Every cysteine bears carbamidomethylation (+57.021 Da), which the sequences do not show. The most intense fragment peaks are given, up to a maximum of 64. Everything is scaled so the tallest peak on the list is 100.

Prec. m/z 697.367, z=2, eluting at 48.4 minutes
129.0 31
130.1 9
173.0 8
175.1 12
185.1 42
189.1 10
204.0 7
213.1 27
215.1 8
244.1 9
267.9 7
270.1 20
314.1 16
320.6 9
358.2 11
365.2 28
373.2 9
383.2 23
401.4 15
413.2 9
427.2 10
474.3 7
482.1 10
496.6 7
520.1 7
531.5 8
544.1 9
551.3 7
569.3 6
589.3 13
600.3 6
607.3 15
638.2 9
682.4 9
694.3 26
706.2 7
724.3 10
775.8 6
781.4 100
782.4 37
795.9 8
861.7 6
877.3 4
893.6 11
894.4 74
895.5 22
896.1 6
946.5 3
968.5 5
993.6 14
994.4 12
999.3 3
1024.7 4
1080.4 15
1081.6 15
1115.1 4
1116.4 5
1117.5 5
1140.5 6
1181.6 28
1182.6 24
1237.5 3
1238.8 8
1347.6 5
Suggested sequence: VITSVISSGSGGSSR, high
Molecular formula: C56H100N18O23
Monoisotopic mass: 1392.7209 Da
Intensity explained: 60%
Bonds covered: 8 of 14
Source protein: Collagen alpha-1(V) chain isoform X2 (col5a1, A0AC58ICA1)
Residues: 305-319
Organism: Danio rerio
Observed mass: 1392.719 Da
Order taken from the database: V1-I2, G9-S14
Labelled peaks: 175.1: y1+ | 607.3: y7+ | 694.3: y8+ | 781.4: y9+ | 894.4: y10+ | 993.6: y11+ | 1080.4: y12+ | 1181.6: y13+ | 213.1: b2+ | 314.1: b3+ | 401.4: b4+ | 244.1: y2-H2O+ | 589.3: y7-H2O+ | 877.3: y10-NH3+ | 383.2: b4-H2O+ | 482.1: b5-H2O+ | 682.4: b7-H2O+ | 185.1: a2+ | 373.2: a4+ | 782.4: y9+ iso1 | 895.5: y10+ iso1 | 1182.6: y13+ iso1

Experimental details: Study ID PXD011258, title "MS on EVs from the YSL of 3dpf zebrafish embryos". Species of origin: Danio rerio. The enzyme used for digestion was trypsin. Peptides were fragmented with HCD and the spectra were recorded on LTQ Orbitrap. Fragment m/z values are accurate only to about 0.5.